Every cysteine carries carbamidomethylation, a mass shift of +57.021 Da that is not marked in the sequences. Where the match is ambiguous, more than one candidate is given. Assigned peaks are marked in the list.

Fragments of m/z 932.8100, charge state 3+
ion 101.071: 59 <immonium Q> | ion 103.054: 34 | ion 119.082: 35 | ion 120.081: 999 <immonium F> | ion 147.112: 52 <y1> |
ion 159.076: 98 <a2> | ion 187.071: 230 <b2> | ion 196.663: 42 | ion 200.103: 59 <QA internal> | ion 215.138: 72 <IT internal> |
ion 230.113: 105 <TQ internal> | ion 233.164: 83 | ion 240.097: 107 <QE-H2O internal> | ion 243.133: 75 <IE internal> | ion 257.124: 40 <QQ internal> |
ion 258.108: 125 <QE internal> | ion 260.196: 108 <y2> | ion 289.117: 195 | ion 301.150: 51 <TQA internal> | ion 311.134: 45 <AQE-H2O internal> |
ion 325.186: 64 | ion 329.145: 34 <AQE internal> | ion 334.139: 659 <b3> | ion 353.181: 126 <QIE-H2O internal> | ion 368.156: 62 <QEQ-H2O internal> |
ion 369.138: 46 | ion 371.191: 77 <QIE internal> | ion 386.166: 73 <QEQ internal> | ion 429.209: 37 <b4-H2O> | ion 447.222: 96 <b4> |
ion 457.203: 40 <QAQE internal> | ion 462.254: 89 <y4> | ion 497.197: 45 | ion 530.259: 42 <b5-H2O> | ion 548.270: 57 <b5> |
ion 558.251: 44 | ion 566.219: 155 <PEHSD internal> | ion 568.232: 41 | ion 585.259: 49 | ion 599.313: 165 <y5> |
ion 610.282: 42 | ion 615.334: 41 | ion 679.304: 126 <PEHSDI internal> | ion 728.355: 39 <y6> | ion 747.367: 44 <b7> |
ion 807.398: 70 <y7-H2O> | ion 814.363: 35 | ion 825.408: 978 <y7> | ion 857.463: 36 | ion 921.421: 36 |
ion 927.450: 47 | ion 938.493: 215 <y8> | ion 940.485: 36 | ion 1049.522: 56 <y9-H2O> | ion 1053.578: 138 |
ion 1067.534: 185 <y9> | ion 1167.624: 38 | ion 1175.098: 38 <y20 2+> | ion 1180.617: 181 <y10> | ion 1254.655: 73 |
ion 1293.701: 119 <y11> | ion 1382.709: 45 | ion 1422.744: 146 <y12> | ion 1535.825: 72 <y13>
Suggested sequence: DAFITQAQEQQIELLEIPEHSDIK with an M+1 precursor
ID confidence: 90%
Lower-ranked matches: none found
PTMs: none | Formula: C123H195N31O43 | Calculated monoisotopic mass: 2794.4025 Da | Stretches of unproven order: D1-A2, Q6-A7, Q8-Q11, S21-D22

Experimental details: Source organism: Homo sapiens. Recorded for this sample: strain: HEK293; material: cells; extract: total proteome; method: SILAC labelling; fraction: 02. Proteolysis was carried out with trypsin. The data were collected using HCD fragmentation.